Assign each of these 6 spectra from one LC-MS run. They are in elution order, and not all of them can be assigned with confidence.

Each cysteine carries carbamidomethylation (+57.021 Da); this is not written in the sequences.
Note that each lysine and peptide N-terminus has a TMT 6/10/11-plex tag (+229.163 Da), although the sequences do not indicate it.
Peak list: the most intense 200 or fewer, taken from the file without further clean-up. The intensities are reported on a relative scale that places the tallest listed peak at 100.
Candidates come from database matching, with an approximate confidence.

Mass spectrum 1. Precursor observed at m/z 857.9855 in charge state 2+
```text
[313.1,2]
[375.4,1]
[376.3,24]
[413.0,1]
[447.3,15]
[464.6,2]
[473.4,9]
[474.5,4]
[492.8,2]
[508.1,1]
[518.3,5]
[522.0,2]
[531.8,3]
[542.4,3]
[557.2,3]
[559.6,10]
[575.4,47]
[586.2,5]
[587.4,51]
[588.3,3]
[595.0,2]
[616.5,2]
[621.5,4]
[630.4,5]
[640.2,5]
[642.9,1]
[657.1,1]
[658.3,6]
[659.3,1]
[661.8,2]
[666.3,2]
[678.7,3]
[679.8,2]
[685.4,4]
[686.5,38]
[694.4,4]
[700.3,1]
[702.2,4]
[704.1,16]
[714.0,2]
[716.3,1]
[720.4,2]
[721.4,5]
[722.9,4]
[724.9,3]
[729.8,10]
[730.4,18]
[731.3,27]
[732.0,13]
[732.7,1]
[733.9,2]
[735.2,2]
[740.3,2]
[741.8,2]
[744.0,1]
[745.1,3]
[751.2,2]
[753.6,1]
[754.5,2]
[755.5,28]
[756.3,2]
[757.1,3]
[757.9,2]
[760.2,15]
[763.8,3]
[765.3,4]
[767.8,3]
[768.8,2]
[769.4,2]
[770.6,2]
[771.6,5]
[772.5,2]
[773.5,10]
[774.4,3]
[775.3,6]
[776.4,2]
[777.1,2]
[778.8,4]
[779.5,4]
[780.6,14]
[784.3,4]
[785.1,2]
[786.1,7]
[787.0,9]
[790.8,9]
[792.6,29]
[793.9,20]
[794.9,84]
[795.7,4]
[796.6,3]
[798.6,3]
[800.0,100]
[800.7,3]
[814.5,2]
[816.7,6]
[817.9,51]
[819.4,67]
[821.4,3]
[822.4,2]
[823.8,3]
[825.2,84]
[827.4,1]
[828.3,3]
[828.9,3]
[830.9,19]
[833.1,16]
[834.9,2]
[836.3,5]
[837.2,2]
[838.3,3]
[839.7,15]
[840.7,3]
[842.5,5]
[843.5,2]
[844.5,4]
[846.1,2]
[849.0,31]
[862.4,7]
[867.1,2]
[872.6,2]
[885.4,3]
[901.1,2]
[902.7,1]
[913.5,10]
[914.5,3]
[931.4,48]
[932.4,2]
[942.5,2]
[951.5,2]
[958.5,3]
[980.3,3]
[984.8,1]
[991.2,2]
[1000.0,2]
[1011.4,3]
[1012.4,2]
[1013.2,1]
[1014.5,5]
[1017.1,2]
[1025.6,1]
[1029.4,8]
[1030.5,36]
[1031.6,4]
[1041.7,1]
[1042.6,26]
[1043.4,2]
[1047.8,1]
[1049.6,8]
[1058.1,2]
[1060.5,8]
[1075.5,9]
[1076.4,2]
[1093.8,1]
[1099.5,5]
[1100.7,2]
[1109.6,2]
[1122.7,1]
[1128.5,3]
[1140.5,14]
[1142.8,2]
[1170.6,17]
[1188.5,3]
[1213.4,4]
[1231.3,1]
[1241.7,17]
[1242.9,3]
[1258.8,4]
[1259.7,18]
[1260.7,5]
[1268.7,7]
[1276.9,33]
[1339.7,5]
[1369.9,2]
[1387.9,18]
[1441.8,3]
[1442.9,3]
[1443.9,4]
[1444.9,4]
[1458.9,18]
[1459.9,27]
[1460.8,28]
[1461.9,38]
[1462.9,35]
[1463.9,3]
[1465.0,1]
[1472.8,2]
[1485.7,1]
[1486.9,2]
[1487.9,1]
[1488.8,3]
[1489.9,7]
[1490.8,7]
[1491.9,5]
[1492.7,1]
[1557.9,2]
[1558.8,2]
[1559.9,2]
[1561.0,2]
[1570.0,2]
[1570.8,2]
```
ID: KVSS(ph)AEGAAK (confidence 0.60) or KVS(ph)SAEGAAK (confidence 0.35)
Positional isomers that this scan does not fully resolve.
Protein's organism: Homo sapiens; Measured neutral mass: 1713.956 Da
Peaks accounted for under the best match:
y1+: 376.3
y2+: 447.3
y3+: 518.3
y4+: 575.4
y8+: 1029.4
y9+: 1128.5
b1+: 587.4
b2+: 686.5
b3+: 773.5
b6+: 1140.5
b8+: 1268.7
b9+: 1339.7
y7-H3PO4+: 844.5
y8-H3PO4+: 931.4
y9-H3PO4+: 1030.5
b3-H2O+: 755.5
b4-H3PO4+: 842.5
b5-H3PO4+: 913.5
b6-H3PO4+: 1042.6
b7-H3PO4+: 1099.5
b8-H3PO4+: 1170.6
b9-H3PO4+: 1241.7
a1+: 559.6
precursor-H2O++: 849.0
b1+ M+1: 588.3
b3-H2O+ M+1: 756.3
b3+ M+1: 774.4
b4-H3PO4+ M+1: 843.5
b5-H3PO4+ M+1: 914.5
y8-H3PO4+ M+1: 932.4
y9-H3PO4+ M+1: 1031.6
b6-H3PO4+ M+1: 1043.4
b7-H3PO4+ M+1: 1100.7
b9-H3PO4+ M+1: 1242.9

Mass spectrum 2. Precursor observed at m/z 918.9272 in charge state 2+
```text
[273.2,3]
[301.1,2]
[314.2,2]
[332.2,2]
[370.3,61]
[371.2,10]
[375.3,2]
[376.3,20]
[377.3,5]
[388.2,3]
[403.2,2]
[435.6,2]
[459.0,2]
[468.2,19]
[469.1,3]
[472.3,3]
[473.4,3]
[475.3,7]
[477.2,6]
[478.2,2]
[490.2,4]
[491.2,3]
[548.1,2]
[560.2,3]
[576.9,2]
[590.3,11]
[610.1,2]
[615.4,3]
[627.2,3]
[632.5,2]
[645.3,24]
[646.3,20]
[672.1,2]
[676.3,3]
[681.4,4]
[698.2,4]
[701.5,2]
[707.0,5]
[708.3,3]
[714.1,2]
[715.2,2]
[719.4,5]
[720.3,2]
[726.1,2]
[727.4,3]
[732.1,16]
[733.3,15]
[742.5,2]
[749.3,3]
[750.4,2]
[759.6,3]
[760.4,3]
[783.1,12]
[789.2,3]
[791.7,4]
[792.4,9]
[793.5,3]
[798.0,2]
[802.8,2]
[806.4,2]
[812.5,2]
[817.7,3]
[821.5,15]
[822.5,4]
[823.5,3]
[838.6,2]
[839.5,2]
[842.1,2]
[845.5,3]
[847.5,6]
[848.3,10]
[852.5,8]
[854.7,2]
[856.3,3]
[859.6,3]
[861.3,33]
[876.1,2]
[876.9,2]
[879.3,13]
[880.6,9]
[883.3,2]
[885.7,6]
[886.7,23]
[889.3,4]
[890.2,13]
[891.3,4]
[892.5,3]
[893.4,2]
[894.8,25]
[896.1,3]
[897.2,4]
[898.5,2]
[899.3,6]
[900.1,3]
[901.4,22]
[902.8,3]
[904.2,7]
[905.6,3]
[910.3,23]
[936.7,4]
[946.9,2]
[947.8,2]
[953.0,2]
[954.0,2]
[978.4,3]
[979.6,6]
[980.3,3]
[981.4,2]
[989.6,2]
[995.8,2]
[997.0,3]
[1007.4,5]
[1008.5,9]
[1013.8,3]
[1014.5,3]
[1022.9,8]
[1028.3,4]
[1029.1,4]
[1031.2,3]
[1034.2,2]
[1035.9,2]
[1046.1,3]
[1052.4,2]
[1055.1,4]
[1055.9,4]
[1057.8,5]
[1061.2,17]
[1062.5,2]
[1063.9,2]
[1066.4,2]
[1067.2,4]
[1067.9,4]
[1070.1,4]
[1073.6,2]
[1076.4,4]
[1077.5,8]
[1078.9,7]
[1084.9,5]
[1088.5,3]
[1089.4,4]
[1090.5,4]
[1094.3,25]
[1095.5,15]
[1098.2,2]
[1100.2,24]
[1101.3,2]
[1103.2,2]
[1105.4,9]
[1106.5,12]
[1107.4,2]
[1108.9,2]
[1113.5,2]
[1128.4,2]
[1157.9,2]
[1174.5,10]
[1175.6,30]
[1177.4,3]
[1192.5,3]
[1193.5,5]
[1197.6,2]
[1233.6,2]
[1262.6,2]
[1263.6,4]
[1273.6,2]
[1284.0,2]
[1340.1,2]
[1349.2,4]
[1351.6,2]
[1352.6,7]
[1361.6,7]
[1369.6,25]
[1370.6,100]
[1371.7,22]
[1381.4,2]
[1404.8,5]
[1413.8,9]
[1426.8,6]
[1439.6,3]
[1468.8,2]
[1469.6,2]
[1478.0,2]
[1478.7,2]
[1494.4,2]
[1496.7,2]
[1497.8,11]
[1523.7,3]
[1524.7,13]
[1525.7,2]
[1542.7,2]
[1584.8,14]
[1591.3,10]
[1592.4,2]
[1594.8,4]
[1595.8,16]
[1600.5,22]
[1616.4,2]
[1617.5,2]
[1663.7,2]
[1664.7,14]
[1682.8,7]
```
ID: AS(ph)PPSGLWSPAYASH (confidence 0.95)
Precursor error: -2.6 ppm; Protein's organism: Homo sapiens; Measured neutral mass: 1835.840 Da; Order not shown by the fragments: L7-W8, S14-H15
Peaks accounted for:
y3+: 314.2
y4+: 477.2
y5+: 548.1
y6+: 645.3
y10+: 1088.5
y11+: 1175.6
y13+: 1369.6
b1+: 301.1
b2+: 468.2
b5+: 749.3
b6+: 806.4
b8+: 1105.4
b9+: 1192.5
b12+: 1523.7
b13+: 1594.8
y13-H2O+: 1351.6
b2-H3PO4+: 370.3
b7-H3PO4+: 821.5
b7-H2O+: 901.4
b8-H3PO4+: 1007.4
b9-H2O+: 1174.5
b11-H3PO4+: 1262.6
b13-H3PO4+: 1496.7
a1+: 273.2
b2-H3PO4+ M+1: 371.2
b2+ M+1: 469.1
y4+ M+1: 478.2
b5+ M+1: 750.4
b7-H3PO4+ M+1: 822.5

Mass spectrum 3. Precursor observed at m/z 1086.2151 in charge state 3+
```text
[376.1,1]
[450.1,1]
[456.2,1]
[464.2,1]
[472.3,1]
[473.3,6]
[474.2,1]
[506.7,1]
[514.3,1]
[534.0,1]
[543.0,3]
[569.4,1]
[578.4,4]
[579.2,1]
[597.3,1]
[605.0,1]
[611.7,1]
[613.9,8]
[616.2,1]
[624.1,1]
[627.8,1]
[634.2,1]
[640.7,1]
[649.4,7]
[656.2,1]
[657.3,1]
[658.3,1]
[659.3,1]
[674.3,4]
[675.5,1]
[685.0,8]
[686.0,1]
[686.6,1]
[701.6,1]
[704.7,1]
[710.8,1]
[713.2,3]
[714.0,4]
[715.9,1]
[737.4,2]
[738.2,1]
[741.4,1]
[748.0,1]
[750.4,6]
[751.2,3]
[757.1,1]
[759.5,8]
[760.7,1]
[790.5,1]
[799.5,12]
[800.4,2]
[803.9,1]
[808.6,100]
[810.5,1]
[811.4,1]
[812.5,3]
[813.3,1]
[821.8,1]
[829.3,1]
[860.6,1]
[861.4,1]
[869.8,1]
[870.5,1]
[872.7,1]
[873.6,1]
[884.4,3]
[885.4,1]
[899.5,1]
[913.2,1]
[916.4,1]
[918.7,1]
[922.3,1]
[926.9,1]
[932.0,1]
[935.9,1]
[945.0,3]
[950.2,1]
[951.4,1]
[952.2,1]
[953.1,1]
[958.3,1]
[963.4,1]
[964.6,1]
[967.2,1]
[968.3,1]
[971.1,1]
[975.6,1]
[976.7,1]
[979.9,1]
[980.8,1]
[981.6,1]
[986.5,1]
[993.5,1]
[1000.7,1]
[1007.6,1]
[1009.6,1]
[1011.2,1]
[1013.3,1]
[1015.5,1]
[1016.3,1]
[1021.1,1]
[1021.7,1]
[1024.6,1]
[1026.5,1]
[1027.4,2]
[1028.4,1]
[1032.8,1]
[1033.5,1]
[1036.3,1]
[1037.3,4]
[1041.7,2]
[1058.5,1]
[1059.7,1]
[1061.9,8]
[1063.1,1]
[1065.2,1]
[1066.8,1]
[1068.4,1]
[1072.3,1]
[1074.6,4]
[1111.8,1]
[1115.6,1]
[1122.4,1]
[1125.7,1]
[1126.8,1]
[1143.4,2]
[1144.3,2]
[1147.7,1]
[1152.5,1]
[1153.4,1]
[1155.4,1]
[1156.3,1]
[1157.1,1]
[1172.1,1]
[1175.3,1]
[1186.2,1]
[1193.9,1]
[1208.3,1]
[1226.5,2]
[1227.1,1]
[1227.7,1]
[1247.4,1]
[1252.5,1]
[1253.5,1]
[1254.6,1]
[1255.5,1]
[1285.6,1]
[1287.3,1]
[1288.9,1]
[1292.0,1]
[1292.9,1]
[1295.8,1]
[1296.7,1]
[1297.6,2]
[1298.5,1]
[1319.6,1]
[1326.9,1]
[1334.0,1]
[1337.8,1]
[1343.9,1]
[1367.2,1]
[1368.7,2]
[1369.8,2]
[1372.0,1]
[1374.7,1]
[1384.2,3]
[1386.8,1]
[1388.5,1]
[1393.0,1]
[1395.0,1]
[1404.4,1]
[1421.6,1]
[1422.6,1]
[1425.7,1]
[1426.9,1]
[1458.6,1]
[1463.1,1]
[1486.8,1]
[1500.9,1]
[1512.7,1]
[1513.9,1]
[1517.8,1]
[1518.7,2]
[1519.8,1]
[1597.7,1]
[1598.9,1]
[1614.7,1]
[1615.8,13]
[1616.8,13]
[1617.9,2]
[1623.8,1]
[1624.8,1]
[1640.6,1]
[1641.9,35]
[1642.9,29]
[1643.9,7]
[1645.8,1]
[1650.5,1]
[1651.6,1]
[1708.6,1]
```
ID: LLSMPGAQGAAAAGSEPPPATTS(ph)PEGQPK (confidence 0.80) or LLSMPGAQGAAAAGSEPPPATT(ph)SPEGQPK (confidence 0.15)
Positional isomers that this scan does not fully resolve.
Protein's organism: Homo sapiens; Measured neutral mass: 3255.623 Da
Peaks accounted for under the best match:
y2+: 473.3
y6+: 884.4
y13+: 1615.8
y13++: 808.6
y16++: 945.0
b4+: 674.3
b12+: 1297.6
b12++: 649.4
b13+: 1368.7
b13++: 685.0
b14++: 713.2
b16+: 1641.9
y13-H3PO4++: 759.5
y13-H2O++: 799.5
b16-H2O++: 812.5
y10-H3PO4++ or b11++: 613.9
y2+ M+1: 474.2
y6+ M+1: 885.4
b12+ M+1: 1298.5
b13+ M+1: 1369.8
y13+ M+1: 1616.8
b16+ M+1: 1642.9

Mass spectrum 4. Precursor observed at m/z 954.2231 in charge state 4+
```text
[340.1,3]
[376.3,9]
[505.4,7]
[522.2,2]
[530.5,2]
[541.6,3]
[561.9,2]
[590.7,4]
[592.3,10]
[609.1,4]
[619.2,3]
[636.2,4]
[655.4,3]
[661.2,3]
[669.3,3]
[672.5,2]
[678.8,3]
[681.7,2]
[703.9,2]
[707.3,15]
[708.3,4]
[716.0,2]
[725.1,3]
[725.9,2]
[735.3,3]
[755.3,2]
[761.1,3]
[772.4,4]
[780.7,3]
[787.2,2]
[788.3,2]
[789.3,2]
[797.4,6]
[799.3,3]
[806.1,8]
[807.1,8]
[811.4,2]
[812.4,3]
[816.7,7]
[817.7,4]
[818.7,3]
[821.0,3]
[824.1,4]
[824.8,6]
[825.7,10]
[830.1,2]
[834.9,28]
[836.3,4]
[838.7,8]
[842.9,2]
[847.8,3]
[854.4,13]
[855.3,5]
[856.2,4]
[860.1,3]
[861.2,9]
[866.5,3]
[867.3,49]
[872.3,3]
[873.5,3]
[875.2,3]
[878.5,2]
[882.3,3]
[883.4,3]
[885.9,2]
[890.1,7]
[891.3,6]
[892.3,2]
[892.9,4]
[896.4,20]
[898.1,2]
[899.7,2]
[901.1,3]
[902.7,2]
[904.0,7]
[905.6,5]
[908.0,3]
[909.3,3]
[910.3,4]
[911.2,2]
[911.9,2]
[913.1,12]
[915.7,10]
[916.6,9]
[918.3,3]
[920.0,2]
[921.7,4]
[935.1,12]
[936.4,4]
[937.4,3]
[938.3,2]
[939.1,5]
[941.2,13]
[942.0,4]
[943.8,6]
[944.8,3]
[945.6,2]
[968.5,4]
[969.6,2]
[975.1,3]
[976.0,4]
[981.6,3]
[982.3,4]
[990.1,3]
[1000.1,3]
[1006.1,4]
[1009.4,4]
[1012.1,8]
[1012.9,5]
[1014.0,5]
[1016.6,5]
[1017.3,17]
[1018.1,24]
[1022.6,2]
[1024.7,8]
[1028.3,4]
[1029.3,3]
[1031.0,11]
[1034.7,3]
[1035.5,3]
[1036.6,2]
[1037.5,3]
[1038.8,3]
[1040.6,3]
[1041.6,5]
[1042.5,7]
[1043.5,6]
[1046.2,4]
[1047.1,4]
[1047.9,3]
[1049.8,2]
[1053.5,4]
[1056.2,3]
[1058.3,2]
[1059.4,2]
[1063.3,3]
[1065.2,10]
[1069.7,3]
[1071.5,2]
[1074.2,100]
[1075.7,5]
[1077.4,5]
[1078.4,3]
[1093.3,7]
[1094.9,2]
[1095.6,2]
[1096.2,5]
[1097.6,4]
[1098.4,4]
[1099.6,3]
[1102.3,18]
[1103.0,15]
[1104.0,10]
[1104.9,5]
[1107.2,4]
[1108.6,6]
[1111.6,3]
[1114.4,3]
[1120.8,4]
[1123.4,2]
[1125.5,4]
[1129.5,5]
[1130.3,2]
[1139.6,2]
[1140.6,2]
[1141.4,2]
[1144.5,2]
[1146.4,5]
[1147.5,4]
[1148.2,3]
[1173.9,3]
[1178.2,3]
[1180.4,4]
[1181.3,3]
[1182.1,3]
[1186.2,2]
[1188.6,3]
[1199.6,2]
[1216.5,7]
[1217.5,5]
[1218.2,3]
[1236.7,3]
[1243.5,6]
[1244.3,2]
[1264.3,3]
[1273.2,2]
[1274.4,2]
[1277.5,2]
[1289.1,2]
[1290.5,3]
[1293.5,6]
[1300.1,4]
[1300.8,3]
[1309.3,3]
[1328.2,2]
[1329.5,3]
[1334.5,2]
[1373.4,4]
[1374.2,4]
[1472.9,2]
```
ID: KISENSYS(ph)LDDLEIGPGQLSSSTFDSEK (confidence 0.40) or KISENSY(ph)SLDDLEIGPGQLSSSTFDSEK (confidence 0.35) or KISENS(ph)YSLDDLEIGPGQLSSSTFDSEK (confidence 0.25)
Positional isomers that this scan does not fully resolve.
Protein's organism: Homo sapiens; Measured neutral mass: 3812.863 Da
Peaks accounted for under the best match:
y1+: 376.3
y2+: 505.4
y3+: 592.3
y4+: 707.3
y5+: 854.4
y7+: 1042.5
y14++: 834.9
b10++: 838.7
b11++: 896.4
b13++: 1017.3
b15++: 1102.3
y4+ M+1: 708.3
y5+ M+1: 855.3

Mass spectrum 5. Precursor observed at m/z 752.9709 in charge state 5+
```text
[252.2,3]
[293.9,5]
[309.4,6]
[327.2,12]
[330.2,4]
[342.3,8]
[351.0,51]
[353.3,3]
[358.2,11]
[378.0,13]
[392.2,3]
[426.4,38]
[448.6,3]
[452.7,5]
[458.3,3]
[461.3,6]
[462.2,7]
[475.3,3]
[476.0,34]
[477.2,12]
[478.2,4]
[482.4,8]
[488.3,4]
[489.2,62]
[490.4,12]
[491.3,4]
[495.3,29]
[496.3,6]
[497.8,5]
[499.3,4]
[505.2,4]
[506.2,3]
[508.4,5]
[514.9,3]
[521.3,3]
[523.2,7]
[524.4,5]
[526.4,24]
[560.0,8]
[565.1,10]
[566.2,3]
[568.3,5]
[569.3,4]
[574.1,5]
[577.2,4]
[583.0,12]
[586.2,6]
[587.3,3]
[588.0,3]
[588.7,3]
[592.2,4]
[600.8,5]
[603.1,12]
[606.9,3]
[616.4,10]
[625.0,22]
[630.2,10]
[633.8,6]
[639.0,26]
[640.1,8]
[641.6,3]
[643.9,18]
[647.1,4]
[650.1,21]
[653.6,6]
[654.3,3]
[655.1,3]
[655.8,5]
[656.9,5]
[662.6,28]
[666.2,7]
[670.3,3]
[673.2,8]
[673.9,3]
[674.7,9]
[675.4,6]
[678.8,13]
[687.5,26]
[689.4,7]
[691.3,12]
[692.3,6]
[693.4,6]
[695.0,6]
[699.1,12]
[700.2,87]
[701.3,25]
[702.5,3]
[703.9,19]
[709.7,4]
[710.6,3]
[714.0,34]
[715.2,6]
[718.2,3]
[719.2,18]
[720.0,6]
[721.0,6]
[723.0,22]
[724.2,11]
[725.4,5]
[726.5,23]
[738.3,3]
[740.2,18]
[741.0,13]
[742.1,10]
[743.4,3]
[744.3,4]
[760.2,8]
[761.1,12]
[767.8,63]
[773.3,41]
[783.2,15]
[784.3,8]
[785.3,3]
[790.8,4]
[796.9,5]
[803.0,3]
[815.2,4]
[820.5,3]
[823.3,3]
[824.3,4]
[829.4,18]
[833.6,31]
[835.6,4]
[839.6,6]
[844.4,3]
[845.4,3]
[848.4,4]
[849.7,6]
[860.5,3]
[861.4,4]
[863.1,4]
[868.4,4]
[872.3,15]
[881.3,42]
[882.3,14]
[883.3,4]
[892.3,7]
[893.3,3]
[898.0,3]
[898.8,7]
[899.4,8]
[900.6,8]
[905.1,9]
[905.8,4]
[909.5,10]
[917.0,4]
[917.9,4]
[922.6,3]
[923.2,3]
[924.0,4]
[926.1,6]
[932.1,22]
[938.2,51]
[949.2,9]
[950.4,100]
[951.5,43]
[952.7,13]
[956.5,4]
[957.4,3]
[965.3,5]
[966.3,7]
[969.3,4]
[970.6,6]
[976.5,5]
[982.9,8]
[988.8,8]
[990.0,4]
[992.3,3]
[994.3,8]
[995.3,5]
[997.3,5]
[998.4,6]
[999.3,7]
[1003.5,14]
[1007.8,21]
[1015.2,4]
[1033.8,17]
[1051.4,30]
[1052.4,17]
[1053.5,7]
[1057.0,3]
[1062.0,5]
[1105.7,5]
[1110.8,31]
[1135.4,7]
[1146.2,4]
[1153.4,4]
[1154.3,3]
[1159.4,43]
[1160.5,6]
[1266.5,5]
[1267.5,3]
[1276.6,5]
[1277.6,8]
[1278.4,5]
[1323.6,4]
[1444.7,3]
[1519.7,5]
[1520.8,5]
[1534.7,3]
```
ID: GAMPPAPVPAGTPAPPGPATMMPDGTLGLT(ph)PPTTER (confidence 0.98)
Precursor error: -2.6 ppm; Protein's organism: Homo sapiens; Measured neutral mass: 3759.818 Da; Order not shown by the fragments: G1-A2, P4-V8, P9-T12, P13-A14, P16-G17, P18-T20, P23-T26, P32-R36
Peaks accounted for:
y5+: 603.1
y6+: 700.2
y7+: 881.3
y8+: 994.3
y9+: 1051.4
y9++: 526.4
y10++: 583.0
y14+: 1534.7
y14++: 767.8
y15++: 833.6
y19++: 1033.8
y21++: 1110.8
y22++: 1159.4
b2+: 358.2
b3+: 489.2
b8+: 950.4
b12+: 1276.6
b14+: 1444.7
b20++: 982.9
y7-H3PO4+: 783.2
y13++ or y14-H3PO4++: 719.2
b3+ M+1: 490.4
y6+ M+1: 701.3
y7+ M+1: 882.3
b8+ M+1: 951.5
y8+ M+1: 995.3
y9+ M+1: 1052.4

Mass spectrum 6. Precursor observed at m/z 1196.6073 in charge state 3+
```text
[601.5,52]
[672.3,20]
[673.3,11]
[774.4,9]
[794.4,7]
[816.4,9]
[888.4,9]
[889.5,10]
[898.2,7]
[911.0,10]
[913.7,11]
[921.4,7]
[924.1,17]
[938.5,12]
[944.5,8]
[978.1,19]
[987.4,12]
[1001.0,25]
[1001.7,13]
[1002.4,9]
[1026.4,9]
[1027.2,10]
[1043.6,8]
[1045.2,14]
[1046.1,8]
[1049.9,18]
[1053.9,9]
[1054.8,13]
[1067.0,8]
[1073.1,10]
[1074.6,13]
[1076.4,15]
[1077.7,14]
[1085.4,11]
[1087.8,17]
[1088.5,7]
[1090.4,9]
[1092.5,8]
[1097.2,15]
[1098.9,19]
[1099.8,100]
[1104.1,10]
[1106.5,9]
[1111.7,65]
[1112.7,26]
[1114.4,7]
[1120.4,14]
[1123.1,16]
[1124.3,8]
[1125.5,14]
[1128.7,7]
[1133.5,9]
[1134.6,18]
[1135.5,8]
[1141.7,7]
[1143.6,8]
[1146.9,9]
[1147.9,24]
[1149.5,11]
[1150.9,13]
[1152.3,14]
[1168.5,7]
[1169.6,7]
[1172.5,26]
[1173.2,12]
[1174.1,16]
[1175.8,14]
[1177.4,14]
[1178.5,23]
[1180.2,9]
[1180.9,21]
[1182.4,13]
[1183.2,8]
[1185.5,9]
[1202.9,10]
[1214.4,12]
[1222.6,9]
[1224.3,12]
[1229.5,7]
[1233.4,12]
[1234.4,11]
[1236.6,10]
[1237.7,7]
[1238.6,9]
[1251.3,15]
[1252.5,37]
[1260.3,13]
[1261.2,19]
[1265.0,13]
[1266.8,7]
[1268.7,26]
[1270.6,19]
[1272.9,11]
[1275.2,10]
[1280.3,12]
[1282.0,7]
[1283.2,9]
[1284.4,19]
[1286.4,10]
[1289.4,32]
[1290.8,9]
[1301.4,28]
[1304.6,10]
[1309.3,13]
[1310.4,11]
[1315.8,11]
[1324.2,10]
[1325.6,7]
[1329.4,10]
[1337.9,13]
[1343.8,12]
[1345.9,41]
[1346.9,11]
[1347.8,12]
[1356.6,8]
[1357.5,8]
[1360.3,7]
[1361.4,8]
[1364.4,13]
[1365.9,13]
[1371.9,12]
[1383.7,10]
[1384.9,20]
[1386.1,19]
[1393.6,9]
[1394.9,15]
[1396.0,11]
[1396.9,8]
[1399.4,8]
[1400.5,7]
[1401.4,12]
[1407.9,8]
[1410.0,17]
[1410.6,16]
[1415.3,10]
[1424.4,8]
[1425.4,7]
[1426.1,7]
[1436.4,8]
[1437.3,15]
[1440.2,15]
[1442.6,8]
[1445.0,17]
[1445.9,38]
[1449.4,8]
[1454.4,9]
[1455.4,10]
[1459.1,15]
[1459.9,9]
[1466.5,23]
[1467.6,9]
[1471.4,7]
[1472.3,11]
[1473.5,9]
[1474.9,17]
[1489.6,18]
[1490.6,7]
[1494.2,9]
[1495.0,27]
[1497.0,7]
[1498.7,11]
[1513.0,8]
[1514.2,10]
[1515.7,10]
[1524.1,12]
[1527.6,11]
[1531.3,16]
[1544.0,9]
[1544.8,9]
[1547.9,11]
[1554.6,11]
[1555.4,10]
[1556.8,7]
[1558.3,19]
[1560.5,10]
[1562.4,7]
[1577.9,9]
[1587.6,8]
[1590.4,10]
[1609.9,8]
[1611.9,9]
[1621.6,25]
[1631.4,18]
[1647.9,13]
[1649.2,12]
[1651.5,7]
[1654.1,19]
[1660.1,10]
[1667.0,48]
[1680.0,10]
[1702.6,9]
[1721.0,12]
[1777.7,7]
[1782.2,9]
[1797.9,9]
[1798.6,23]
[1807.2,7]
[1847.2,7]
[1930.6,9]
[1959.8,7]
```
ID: no reliable match
Measured neutral mass: 3586.800 Da

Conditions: Source species: Homo sapiens. Sample details: strain: HEK293T; material: cells; extract: phosphopeptide enrichment (Fe-NTA); fraction: 6. Digestion enzyme: trypsin. Spectra were recorded on Orbitrap Fusion Lumos using CID fragmentation. Fragments were measured at unit resolution, so match them within 0.5 m/z.